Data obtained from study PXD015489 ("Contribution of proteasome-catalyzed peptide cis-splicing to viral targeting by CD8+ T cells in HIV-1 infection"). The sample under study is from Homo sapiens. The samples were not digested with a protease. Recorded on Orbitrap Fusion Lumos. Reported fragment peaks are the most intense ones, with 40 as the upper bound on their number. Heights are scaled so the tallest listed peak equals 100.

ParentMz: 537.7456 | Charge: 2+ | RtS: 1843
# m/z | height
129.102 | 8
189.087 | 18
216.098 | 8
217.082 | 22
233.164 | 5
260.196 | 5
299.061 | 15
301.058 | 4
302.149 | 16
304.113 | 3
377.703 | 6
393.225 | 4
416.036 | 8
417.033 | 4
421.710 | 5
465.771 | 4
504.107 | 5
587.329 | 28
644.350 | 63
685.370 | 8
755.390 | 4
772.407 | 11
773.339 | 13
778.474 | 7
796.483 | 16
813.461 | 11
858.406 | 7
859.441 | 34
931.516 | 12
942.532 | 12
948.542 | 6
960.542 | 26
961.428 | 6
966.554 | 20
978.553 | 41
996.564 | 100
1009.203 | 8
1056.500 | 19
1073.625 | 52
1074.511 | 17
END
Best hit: SENEKNAPW (good, 85%); else something else (speculative, 15%)
PTMs: none | Calculated monoisotopic mass: 1073.4778 Da | Mass error: -1.1 ppm | Bonds covered: 2 of 8 | Taxon: Homo sapiens
What each peak is: y2 302.15 | y7 858.41 | b2 217.08 | b7 773.34 | a2 189.09